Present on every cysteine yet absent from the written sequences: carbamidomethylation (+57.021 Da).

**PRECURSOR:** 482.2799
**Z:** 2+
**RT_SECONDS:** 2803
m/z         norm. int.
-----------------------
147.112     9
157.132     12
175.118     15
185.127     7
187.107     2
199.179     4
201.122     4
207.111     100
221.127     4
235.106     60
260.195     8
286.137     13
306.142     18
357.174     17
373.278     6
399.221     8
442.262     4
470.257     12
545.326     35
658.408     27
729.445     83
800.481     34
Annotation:
147.112  y1 +K
260.195  y2 +I
373.278  y3 +I
545.326  y5 +GD
658.408  y6 +I
729.445  y7 +A
800.481  y8 +A
235.106  b2 +YA
306.142  b3 +A
207.111  a2
157.132  int(AI-CO)
185.127  int(AI)
286.137  int(IGD)
357.174  int(AIGD)
399.221  int(IGDI)
Likeliest peptide: YAAIGDIIK (0.99)
Modifications: none; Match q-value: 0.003; Stretches of unproven order: G5-D6

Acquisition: Sample details: organism: Homo sapiens; material: dental calculus (ancient). The digestion used trypsin. The mass spectrometer used for acquisition was Q Exactive HF.